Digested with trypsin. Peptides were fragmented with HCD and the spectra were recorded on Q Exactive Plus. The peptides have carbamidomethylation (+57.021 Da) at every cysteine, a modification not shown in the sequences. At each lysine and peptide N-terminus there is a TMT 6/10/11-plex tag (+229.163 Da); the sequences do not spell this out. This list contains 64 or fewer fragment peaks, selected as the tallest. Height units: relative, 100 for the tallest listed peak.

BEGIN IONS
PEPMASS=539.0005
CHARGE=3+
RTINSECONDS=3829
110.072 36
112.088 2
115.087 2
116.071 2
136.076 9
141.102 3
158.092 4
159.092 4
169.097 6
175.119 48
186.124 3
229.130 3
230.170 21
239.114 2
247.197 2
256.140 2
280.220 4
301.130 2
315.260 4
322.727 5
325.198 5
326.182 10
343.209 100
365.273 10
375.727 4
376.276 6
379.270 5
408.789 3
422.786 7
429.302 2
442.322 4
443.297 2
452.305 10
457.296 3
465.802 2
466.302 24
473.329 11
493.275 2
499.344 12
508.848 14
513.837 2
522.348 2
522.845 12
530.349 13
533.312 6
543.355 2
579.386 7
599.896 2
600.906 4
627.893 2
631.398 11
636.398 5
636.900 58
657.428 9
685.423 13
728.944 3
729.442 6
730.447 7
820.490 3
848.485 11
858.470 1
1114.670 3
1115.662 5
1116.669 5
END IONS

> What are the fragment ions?
y1 +R	175.119
y3 +PA	343.209
y8	858.470
b2 2+ +KG	322.727
b3 2+ +L	379.270
b4 2+ +S	422.786
b5 2+ +S	466.302
b6 2+ +I	522.845
b7 2+ +L	579.386
b8 2+ +D	636.900
b9 2+ +P	685.423
y1-NH3	158.092
y2-NH3	229.130
y3-H2O	325.198
y3-NH3	326.182
b5-H2O 2+	457.296
b6-H2O 2+	513.837
b8-H2O 2+	627.893
int(PA-CO)	141.102
int(PA)	169.097
Imm-R-NH3	112.088
whole tag	230.170

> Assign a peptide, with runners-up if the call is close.
KGLSSILDPAR, 0.99

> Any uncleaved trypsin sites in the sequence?
The missed-cleavage count is 1, with no cut after K1.

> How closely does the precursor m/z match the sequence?
Error in ppm: -4.6 (calculated m/z 539.0030).